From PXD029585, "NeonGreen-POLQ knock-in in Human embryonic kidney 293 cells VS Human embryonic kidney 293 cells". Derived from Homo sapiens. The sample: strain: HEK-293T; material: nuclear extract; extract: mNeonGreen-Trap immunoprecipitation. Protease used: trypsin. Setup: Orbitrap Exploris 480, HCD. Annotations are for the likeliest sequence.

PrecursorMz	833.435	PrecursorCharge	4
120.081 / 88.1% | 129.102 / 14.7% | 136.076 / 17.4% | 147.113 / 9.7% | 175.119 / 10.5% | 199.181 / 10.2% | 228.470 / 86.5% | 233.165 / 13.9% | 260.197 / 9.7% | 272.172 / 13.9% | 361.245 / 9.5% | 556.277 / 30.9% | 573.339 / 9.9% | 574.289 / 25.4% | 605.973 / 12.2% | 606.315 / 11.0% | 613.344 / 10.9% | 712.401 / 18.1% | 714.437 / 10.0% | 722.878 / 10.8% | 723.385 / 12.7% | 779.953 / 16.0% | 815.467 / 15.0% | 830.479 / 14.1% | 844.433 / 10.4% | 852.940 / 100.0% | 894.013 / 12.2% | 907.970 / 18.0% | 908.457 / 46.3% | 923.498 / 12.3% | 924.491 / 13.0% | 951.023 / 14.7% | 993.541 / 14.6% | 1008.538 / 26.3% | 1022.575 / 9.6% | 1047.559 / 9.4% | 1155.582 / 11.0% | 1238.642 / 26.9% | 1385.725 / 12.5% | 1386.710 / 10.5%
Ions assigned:
  175.119 y1 +R
  272.172 y2 +P
  573.339 y5 +TTV
  830.479 y7 +KE
  993.541 y8 +Y
  722.878 y12++
  852.940 y14++ +PY
  613.344 b6
  712.401 b7 +V
  923.498 b10 +GPG
  1022.575 b11 +V
  1238.642 b13 +SE
  1385.725 b14 +F
  844.433 y14-NH3++
  907.970 y15-H2O++
  908.457 y15-NH3++
  120.081 F immonium
  136.076 Y immonium
  723.385 y12++ iso1
Plausible peptides:
  APAPLYVGPGVSEFIQPYLNSHYKETTVPR, 90%
Chemical formula: C155H232N38O44
Backbone bonds with an ion: 13 of 29
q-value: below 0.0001
From protein: WD repeat-containing protein 25 (WDR25, Q64LD2)
Protein positions: 207-236
Residues the ladder does not order: A1-Y6, G8-G10, S12-E13, I15-Q16, P17-Y18, L19-H22, K24-E25, T26-V28